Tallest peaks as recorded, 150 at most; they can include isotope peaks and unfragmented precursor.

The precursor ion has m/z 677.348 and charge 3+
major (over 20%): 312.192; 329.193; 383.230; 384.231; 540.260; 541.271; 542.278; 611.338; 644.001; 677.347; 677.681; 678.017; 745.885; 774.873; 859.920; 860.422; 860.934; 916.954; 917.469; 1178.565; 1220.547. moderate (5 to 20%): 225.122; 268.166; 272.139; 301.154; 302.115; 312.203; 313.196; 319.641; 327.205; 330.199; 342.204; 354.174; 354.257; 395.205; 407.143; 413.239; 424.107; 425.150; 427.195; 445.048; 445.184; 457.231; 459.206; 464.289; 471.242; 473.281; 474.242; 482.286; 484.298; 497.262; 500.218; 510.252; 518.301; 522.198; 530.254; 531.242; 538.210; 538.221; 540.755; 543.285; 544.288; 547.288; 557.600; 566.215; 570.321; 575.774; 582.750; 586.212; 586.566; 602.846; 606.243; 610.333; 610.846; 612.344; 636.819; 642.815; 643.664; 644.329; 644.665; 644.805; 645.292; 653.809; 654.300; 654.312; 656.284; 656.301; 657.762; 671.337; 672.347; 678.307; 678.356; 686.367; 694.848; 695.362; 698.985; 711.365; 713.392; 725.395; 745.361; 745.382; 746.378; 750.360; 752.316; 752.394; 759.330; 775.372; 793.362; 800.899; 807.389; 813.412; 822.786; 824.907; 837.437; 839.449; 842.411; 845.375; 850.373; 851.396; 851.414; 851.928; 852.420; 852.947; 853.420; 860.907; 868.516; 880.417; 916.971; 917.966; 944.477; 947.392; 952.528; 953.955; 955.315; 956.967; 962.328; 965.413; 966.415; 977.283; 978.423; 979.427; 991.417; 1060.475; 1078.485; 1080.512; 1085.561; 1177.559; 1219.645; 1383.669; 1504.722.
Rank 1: TPLAVELEVLDGHDPDPGR [secure, 99%]
PTMs: none; Intensity explained: 47%; Bonds covered: 14 of 18; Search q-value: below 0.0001; Precursor neutral mass: 2029.022 Da
Assigned peaks:
  541.271 y5
  677.681 p^3+i
  678.017 p^3+2i
  329.193 y3
  677.347 p^3
  383.230 b4
  542.278 y5+i
  860.422 y16^2+i
  859.920 y16^2
  774.873 y14^2
  312.192 b3
  384.231 b4+i
  611.338 b6
  745.885 b14^2+i
  775.372 y14^2+i
  745.382 b14^2
  656.301 y6
  952.528 b9
  413.239 int LAVE
  645.292 y12-17^2
  850.373 y8
  654.312 y12^2+i
  643.664 y18^3
  671.337 p-18^3
  1177.559 y11
  531.242 y10-17^2
  644.805 y12-18^2
  612.344 b6+i
  851.414 b16^2
  1078.485 y10
  471.242 int VELE
  678.356 p^3+3i
  1060.475 y10-18
  313.196 b3+i
  543.285 y5+2i
  342.204 int VEL
  653.809 y12^2
  457.231 int EVLD
  1219.645 b12-18
  965.413 y9
  793.362 y7
  947.392 y9-18
  330.199 y3+i
  842.411 b16-18^2
  427.195 y4-17
  464.289 b5-18

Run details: Sample species: Homo sapiens. Experimental condition: material: cerebral cortex; clinical group: Alzheimer disease; extract: sarkosyl-insoluble fraction. The sample was digested using trypsin. Instrument for these spectra: timsTOF Pro.